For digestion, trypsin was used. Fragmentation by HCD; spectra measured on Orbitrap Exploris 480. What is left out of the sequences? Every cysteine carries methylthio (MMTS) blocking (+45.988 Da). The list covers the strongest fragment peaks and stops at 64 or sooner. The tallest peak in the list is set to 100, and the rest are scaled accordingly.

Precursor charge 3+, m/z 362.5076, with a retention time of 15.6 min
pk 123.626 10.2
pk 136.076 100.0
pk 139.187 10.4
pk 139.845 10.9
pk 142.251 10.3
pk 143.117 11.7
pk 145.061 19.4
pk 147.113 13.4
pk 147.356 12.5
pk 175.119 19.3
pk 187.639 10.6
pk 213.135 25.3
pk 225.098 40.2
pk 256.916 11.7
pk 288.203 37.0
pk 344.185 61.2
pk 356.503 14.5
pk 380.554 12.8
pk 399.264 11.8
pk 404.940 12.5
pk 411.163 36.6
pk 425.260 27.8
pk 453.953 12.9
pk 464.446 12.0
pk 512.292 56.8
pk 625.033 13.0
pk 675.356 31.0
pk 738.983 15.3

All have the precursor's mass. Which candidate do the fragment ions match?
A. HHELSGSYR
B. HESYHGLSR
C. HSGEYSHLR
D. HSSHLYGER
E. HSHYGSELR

Answer: C

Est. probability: 99%
Explained peaks:
  136.076 imm Y
  145.061 SG internal
  175.119 y1
  213.135 y3²⁺
  225.098 b2
  288.203 y2
  356.503 precursor-H2O³⁺
  411.163 b4
  425.260 y3
  512.292 y4
  675.356 y5